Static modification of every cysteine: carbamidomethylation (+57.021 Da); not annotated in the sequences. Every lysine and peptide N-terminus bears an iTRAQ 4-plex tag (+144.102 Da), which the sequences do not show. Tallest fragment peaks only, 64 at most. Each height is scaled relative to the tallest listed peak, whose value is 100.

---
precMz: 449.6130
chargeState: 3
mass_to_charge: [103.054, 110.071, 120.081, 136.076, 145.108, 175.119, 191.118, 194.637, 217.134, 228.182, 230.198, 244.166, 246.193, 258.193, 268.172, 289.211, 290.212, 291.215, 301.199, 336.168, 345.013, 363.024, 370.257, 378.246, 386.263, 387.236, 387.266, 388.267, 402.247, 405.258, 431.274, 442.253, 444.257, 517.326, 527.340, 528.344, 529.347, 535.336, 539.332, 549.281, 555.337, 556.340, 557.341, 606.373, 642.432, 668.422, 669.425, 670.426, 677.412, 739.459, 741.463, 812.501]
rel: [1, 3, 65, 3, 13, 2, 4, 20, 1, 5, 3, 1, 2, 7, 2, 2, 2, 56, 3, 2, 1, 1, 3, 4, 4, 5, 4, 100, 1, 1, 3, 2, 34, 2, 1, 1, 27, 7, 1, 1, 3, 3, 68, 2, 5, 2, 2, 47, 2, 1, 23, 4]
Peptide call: IEGLLAAFPK, probability 99%
Modifications: only the fixed ones | Theoretical neutral mass: 1345.8213 Da | Precursor mass error: -3.1 ppm | Backbone bonds with an ion: 9 of 9 | Species: Mus musculus | Neutral mass: 1345.817 Da
Ion assignments:
| m/z | ion |
|---|---|
| 291.22 | y(1) |
| 388.27 | y(2) |
| 194.64 | y(2)^2 |
| 535.34 | y(3) |
| 268.17 | y(3)^2 |
| 606.37 | y(4) |
| 677.41 | y(5) |
| 258.19 | b(1) |
| 387.24 | b(2) |
| 444.26 | b(3) |
| 557.34 | b(4) |
| 670.43 | b(5) |
| 741.46 | b(6) |
| 812.50 | b(7) |
| 370.26 | y(2)-H2O |
| 517.33 | y(3)-H2O |
| 539.33 | b(4)-H2O |
| 230.20 | a(1) |
| 529.35 | a(4) |
| 642.43 | a(5) |
| 120.08 | imm F |
| 145.11 | whole tag |

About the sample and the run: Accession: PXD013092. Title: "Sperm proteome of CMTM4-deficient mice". Origin (species): Mus musculus. Conditions of this sample: material: sperm; itraq mix: Cmtm4 knockout and wild type. The digesting enzyme was trypsin. The instrument used was Q Exactive.